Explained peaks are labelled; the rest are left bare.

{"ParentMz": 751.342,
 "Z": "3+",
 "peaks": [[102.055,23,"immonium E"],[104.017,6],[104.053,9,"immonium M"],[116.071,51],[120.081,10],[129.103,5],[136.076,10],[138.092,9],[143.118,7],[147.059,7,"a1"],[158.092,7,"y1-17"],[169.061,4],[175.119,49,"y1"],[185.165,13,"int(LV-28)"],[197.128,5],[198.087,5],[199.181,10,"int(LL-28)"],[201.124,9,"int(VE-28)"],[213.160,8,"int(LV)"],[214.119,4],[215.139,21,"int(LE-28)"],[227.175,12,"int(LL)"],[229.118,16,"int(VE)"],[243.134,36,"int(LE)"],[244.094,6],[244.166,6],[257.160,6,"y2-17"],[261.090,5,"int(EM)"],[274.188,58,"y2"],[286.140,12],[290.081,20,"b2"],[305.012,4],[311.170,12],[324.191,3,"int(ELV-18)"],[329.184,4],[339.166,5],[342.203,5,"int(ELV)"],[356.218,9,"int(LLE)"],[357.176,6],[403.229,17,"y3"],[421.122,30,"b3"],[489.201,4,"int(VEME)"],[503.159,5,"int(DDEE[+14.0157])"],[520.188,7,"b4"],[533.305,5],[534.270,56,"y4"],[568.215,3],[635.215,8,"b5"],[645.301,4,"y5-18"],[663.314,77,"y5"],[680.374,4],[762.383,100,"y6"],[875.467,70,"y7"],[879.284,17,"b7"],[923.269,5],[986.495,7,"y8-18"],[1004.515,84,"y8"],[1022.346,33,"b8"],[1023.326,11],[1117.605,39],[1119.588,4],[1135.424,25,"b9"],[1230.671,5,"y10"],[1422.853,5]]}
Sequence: C[+71.0371]DMVDDEE[+14.0157]LLELVEMEVR
Posterior probability: 35%
Measured neutral mass: 2251.004 Da

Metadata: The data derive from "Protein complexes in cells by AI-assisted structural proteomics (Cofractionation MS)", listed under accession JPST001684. This one is from Bacillus subtilis subsp. subtilis str. 168. Conditions of this sample: strain: 168. Peptides were produced with trypsin as the protease. The mass spectrometer used for acquisition was Q Exactive.